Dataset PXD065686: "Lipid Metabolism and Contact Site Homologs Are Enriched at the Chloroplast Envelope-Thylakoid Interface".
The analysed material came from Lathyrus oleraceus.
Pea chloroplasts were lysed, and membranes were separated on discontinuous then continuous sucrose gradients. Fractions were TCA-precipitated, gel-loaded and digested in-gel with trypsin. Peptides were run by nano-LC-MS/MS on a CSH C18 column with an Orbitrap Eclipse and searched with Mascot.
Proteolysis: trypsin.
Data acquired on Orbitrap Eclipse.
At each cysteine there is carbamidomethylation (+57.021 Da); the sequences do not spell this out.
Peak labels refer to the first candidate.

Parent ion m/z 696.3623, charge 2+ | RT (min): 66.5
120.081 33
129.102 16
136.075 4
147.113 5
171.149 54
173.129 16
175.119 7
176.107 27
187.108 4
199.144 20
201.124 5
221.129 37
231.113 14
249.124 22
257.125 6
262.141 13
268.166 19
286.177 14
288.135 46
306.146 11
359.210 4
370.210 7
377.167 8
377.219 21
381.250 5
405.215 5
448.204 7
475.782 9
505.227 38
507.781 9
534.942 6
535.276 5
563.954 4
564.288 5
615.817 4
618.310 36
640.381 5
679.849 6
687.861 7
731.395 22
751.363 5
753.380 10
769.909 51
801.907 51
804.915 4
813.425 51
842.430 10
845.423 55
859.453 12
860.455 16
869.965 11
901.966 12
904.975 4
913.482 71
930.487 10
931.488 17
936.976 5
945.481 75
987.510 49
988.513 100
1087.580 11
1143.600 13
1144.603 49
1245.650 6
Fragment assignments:
  147.113 y1+ +K
  262.141 y2+ +D
  377.167 y3+ +D
  448.204 y4+ +A
  505.227 y5+ +G
  618.310 y6+ +L
  731.395 y7+ +I
  859.453 y8+ +Q
  930.487 y9+ +A
  987.510 y10+ +G
  1143.600 y12+ +GV
  249.124 b2+ +FT
  306.146 b3+ +G
  405.215 b4+ +V
  129.102 y1-H2O+
  842.430 y8-NH3+
  535.276 y11-NH3++
  231.113 b2-H2O+
  288.135 b3-H2O+
  221.129 a2+
  377.219 a4+
  257.125 int(GAQ)
  370.210 int(GAQI)
  120.081 imm(F)
ID: FTGVGAQILGADDK
Certainty: very high
Modified residues: none
Chemical formula: C61H98N16O21
Calculated mass: 1390.7092 Da
Error: +0.6 ppm
Cleavages seen: 12 of 13
Protein: Tocopherol cyclase (KIW84_050747, A0A9D5ACW0)
Location: 139-152
Organism: Pisum sativum
Neutral mass: 1390.710 Da
Residues whose order the peaks leave open: F1-T2